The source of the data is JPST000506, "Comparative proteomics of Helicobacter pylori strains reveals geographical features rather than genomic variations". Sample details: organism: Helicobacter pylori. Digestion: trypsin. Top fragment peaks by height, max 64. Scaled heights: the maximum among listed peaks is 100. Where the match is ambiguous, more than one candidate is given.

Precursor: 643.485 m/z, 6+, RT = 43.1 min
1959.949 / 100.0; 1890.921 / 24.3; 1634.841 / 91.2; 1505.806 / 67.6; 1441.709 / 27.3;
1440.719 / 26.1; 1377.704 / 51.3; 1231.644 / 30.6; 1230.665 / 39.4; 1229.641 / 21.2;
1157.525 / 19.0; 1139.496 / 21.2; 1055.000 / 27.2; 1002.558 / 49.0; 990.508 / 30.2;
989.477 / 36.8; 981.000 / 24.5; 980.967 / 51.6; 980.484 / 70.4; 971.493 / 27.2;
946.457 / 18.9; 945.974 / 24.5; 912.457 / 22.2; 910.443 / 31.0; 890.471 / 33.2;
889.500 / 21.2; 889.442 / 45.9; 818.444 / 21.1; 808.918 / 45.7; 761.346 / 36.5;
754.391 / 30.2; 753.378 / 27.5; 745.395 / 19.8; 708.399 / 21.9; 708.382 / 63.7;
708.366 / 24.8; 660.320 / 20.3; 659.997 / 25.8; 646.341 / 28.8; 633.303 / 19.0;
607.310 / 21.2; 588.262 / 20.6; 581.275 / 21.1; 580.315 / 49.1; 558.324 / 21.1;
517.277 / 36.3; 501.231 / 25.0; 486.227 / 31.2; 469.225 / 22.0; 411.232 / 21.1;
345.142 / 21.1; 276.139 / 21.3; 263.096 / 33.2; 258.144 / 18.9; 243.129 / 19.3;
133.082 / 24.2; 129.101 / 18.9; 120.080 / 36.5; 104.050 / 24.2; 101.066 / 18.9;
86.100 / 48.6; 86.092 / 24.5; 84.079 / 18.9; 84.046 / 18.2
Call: KGVSAHQITTGEAC(+57.02)HLEASMIEGAFDLLKDEGALEK, 0.90
PTMs: carbamidomethylation on C14 | Formula: C165H267N45O57S2 | Calculated mass: 3854.8819 Da | Explained intensity: 64% | Bond coverage: 17 of 35 | Protein: Hydrogenase/urease maturation factor HypB (hypB, O25560) | Residues: 93-128 | Protein's organism: Helicobacter pylori | Residues whose order the peaks leave open: K1-H6, T9-C14, H15-E17, G23-A24, E31-K36
Peak labels:
646.34 y6
761.35 y7 +D
889.44 y8 +K
1002.56 y9 +L
558.32 y10²⁺ +L
1230.67 y11 +D
1377.70 y12 +F
1505.81 y14 +GA
753.38 y14²⁺
1634.84 y15 +E
580.32 b6
708.38 b7 +Q
411.23 b8²⁺ +I
1440.72 b14
910.44 b17²⁺ +HLE
607.31 b17³⁺
1890.92 b18 +A
945.97 b18²⁺
989.48 b19²⁺ +S
660.00 b19³⁺
1055.00 b20²⁺ +M
129.10 y1-H2O
258.14 y2-H2O
808.92 y15-H2O²⁺
1959.95 b19-H2O
980.48 b19-H2O²⁺
980.97 b19-NH3²⁺
276.14 int. GAF
84.05 immonium E-H2O
84.08 immonium K-NH3
104.05 immonium M
120.08 immonium F
660.32 b19³⁺ iso1
981.00 b19-H2O²⁺ iso1
1441.71 b14 iso1